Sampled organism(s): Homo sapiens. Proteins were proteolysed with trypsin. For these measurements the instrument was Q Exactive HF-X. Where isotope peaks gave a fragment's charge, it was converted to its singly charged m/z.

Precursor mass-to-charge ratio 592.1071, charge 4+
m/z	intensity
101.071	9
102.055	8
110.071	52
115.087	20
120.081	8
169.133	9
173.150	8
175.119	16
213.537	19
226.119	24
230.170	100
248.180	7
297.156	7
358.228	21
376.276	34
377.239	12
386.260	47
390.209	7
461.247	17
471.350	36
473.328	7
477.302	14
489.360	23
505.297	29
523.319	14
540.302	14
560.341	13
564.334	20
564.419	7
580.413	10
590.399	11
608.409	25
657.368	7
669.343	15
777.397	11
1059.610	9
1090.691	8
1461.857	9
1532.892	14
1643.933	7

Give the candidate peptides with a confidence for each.
LK(+229.16)HPQAEEIEK(+229.16)DIK(+229.16) [0.99]

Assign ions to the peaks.
* 101.071 = imm(Q)
* 102.055 = imm(E)
* 110.071 = imm(H)
* 230.170 = tag ion
* 297.156 = internal-PQA
* 376.276 = y1
* 471.350 = b2
* 489.360 = y2
* 580.413 = a3
* 590.399 = b3-H2O
* 608.409 = b3
* 1090.691 = y5
* 1461.857 = y8
* 1532.892 = y9
* 1643.933 = y10-NH3

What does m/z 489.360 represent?
The peak at m/z 489.360 is y2: the last 2 residues (IK), charge 1+.